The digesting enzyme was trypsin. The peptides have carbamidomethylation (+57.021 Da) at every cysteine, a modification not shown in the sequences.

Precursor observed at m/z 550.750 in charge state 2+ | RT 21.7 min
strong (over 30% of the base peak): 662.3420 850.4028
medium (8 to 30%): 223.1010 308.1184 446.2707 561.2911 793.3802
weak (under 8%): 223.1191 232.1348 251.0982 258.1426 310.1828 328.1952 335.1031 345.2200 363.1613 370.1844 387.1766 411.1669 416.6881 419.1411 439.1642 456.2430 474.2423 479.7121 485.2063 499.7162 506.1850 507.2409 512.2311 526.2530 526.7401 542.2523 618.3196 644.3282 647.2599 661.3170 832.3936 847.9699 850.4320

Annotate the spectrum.
232.1348: y2 +GR; 345.2200: y3 +L; 446.2707: y4 +T; 561.2911: y5 +D; 662.3420: y6 +T; 793.3802: y7 +M; 850.4028: y8 +G; 507.2409: y9^2 +Y; 251.0982: b2 +SY; 308.1184: b3 +G; 439.1642: b4 +M; 328.1952: y3-17; 644.3282: y6-18; 832.3936: y8-18; 411.1669: a4; 542.2523: parent-17^2

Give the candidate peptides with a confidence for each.
SYGMTDTLGR 99%

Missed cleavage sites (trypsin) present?
No, none.

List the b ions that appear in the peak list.
b2, b3 and b4.

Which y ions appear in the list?
y2, y3, y4, y5, y6, y7, y8 and y9.

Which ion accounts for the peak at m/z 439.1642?
The identity of the m/z 439.1642 peak is b4: the first 4 residues (SYGM), charge 1+.